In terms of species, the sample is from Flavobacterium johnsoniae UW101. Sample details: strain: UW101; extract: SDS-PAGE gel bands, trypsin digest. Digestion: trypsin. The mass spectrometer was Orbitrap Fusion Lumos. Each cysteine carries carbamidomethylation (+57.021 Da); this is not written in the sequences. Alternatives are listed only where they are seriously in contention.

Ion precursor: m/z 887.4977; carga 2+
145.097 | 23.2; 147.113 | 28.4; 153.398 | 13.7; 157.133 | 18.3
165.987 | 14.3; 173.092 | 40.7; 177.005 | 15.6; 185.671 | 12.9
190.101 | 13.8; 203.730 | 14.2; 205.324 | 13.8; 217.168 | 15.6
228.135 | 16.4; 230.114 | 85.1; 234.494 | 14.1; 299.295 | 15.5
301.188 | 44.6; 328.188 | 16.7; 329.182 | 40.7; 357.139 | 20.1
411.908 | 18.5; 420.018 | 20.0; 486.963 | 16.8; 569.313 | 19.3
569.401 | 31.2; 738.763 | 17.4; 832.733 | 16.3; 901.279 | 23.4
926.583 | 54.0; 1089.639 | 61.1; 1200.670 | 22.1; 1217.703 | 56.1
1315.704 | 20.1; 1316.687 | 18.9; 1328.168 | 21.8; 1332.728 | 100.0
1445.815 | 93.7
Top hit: TAGVLDQYNSRPLLVK
Confidence in the match: 99%
Modifications: none; Formula: C79H132N22O24; Share of listed intensity explained: 67%; Bonds covered: 9 of 15; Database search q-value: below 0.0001; Protein: CHAP domain containing protein (Fjoh_2070, A5FI76); Position in protein: 70-85; Protein's organism: Flavobacterium johnsoniae
Ions assigned: 145.097 = a2, 147.113 = y1, 173.092 = b2, 228.135 = internal AGV, 230.114 = b3, 301.188 = a4, 328.188 = internal VLD, 329.182 = b4, 569.401 = y5, 926.583 = y8, 1089.639 = y9, 1200.670 = y10-17, 1217.703 = y10, 1315.704 = y11-17, 1332.728 = y11, 1445.815 = y12